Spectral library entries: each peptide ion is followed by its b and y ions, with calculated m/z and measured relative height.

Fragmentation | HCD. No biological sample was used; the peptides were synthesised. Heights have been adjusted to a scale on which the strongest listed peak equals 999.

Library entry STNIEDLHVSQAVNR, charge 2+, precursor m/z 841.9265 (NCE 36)
175.119; 210 = y1
189.087; 180 = b2
289.162; 120 = y2
303.130; 430 = b3
416.214; 160 = b4
455.746; 150 = y8(2+)
459.267; 170 = y4
512.288; 30 = y9(2+)
545.257; 40 = b5
569.802; 50 = y10(2+)
587.326; 130 = y5
634.323; 30 = y11(2+)
660.284; 80 = b6
674.358; 999 = y6
690.865; 20 = y12(2+)
747.887; 20 = y13(2+)
773.426; 799 = y7
910.485; 879 = y8
1009.495; 30 = b9
1023.569; 440 = y9
1138.596; 360 = y10
1224.585; 20 = b11
1267.639; 460 = y11
1380.723; 70 = y12
1494.766; 30 = y13

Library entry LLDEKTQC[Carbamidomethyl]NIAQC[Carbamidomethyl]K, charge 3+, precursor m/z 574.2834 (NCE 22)
227.175; 170 = b2
307.143; 20 = y2
342.202; 20 = b3
435.202; 10 = y3
506.239; 100 = y4
551.763; 30 = b9(2+)
608.306; 30 = b10(2+)
619.323; 30 = y5
625.803; 30 = y10(2+)
690.324; 80 = y11(2+)
733.366; 20 = y6
747.837; 999 = y12(2+)
804.379; 190 = y13(2+)
893.397; 10 = y7

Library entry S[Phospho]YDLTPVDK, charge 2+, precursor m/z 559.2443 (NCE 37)
147.113; 210 = y1
262.140; 460 = y2
331.069; 30 = b2
361.208; 80 = y3
446.096; 40 = b3
458.261; 999 = y4
559.309; 410 = y5
672.393; 200 = y6
787.420; 290 = y7
950.483; 30 = y8

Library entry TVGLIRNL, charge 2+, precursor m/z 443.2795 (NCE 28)
132.102; 60 = y1
201.123; 160 = b2
258.145; 40 = b3
402.246; 30 = y3
515.330; 100 = y4
628.414; 40 = y5
685.436; 999 = y6
754.457; 10 = b7
784.504; 20 = y7

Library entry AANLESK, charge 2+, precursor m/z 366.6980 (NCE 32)
143.081; 549 = b2
147.113; 230 = y1
234.145; 999 = y2
257.124; 90 = b3
363.187; 330 = y3
476.271; 320 = y4
590.314; 559 = y5
661.352; 290 = y6

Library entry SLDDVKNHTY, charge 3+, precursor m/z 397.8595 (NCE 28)
182.081; 240 = y1
201.123; 330 = b2
283.129; 300 = y2
316.150; 60 = b3
331.666; 40 = y5(2+)
381.201; 509 = y6(2+)
420.188; 40 = y3
431.177; 50 = b4
438.714; 110 = y7(2+)
496.228; 999 = y8(2+)
534.231; 140 = y4
552.770; 270 = y9(2+)
662.326; 310 = y5
761.394; 100 = y6
876.421; 70 = y7
991.448; 50 = y8

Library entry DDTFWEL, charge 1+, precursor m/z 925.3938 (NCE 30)
231.061; 166 = b2
332.109; 999 = b3
447.224; 189 = y3
479.177; 211 = b4
665.257; 255 = b5
794.299; 144 = b6

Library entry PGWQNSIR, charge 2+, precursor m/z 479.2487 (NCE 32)
155.081; 180 = b2
175.119; 120 = y1
288.203; 30 = y2
341.161; 80 = b3
375.235; 90 = y3
402.212; 20 = y6(2+)
469.219; 40 = b4
489.278; 230 = y4
617.337; 390 = y5
803.416; 340 = y6
860.437; 999 = y7

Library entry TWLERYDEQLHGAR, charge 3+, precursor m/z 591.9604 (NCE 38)
175.119; 310 = y1
220.622; 300 = y4(2+)
246.156; 40 = y2
277.164; 40 = y5(2+)
288.134; 320 = b2
303.178; 470 = y3
401.218; 20 = b3
405.714; 10 = y7(2+)
440.236; 629 = y4
553.320; 270 = y5
622.810; 140 = y10(2+)
681.379; 110 = y6
686.362; 30 = b5
687.331; 210 = y11(2+)
736.352; 60 = b11(2+)
743.873; 999 = y12(2+)
810.422; 160 = y7
836.913; 180 = y13(2+)
849.425; 10 = b6
925.449; 70 = y8
964.452; 140 = b7
1088.512; 80 = y9
1093.495; 120 = b8
1221.553; 80 = b9
1334.638; 20 = b10